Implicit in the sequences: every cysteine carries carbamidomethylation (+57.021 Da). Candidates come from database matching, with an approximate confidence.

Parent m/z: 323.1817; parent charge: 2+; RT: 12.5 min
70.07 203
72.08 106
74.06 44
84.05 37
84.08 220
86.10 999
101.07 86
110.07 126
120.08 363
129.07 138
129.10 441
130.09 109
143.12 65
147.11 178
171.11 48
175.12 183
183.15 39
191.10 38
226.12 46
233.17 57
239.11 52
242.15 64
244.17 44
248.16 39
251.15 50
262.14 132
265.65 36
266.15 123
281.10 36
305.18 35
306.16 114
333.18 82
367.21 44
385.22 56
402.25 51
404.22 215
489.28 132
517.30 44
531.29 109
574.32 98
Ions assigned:
- y1 +K, 147.11
- y2 +D, 262.14
- y3 +A, 333.18
- y4 +A, 404.22
- y5 +L, 517.30
- y6 +G, 574.32
- b2 +AG, 129.07
- b3 +L, 242.15
- y1-H2O, 129.10
- y1-NH3, 130.09
- a2, 101.07
- int(GL-CO), 143.12
- int(GL), 171.11
- Imm-K-NH3, 84.08
- Imm-L/I, 86.10
Sequence: AGLAADK 0.99
Elemental formula: C27H48N8O10 | Calculated monoisotopic mass: 644.3493 Da | Error: -0.8 ppm | Backbone bonds with an ion: 6 of 6 | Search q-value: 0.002 | Precursor neutral mass: 644.349 Da

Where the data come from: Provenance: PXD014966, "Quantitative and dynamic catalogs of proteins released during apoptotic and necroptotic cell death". Material from Homo sapiens was analysed. The digest was prepared with trypsin. Peptide fragmentation: HCD.